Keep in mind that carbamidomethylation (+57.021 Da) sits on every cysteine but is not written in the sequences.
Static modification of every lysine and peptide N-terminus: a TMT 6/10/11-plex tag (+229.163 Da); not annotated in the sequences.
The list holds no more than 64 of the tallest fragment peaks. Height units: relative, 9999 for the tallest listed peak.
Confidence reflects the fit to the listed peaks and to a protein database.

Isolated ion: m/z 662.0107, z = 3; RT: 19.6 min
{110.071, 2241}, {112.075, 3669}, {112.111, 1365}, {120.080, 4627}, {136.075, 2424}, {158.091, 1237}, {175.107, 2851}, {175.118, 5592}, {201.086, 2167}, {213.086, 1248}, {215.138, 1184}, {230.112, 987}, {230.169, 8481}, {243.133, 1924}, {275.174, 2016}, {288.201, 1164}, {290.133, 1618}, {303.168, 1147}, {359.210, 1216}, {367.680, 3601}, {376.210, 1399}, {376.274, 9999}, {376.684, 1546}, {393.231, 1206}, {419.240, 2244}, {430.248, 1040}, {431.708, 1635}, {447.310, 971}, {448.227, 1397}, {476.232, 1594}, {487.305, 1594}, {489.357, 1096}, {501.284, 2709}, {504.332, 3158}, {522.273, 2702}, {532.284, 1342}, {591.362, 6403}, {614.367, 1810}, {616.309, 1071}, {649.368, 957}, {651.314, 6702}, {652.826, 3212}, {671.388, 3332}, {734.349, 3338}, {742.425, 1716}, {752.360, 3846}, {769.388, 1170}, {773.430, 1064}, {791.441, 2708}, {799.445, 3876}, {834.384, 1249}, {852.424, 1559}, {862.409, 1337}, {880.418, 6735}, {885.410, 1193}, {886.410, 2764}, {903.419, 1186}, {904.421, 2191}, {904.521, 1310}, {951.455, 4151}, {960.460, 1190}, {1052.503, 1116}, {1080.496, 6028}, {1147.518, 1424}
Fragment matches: y_1 at 376.27, tag ion at 230.17, b_5 at 880.42, b_3 at 651.31, y_3 at 591.36, b_7 at 1080.50, b_6 at 951.46, b_4 at 752.36, b_4-H2O at 734.35, y_2 at 504.33, y_5 at 791.44, b_2 at 522.27, imm(Y) at 136.08, AE internal at 201.09, EL internal at 243.13, y_2-NH3 at 487.31, a_5 at 852.42, b_5-H2O at 862.41, y_6 at 904.52, b_1 at 393.23, EL-CO internal at 215.14, a_7 at 1052.50, y_5-H2O at 773.43, TQ internal at 230.11
Interpretation: YEETQAELEASQK, high
Molecular formula: C80[13C]8H140N18[15N]2O31
Precursor error: -5.0 ppm
Intensity explained: 51%
Bonds covered: 11 of 12

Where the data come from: Enzymatic digestion was performed using trypsin. Fragmentation was done with HCD.